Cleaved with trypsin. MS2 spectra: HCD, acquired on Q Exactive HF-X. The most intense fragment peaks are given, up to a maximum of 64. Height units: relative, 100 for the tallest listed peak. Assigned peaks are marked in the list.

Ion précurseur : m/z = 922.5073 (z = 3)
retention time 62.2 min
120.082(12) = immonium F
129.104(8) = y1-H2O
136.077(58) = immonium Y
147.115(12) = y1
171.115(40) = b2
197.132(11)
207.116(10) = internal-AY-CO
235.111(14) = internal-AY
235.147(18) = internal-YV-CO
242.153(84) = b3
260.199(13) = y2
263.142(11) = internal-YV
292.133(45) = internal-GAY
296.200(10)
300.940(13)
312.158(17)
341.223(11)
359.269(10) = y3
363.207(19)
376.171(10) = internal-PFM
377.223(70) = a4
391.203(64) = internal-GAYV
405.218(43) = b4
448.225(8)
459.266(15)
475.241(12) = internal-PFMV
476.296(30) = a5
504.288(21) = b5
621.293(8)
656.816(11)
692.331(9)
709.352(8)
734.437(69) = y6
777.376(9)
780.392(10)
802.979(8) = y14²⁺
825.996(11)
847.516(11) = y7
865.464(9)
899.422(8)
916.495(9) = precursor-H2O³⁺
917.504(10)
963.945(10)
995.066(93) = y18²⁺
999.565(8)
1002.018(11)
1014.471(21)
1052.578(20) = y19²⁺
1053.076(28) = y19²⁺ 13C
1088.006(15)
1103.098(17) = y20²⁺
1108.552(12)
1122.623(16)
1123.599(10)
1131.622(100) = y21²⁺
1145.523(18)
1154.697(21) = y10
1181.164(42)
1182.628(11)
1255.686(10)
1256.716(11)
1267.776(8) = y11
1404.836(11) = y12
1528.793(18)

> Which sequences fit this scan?
IGAYVGTDPTADSLHLGHLIPFMVLK [confident, 99%]

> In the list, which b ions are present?
b2, b3, b4 and b5.

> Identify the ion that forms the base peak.
You are looking at y21²⁺ at m/z 1131.622, which corresponds to the last 21 residues (GTDPTADSLHLGHLIPFMVLK), charge 2+.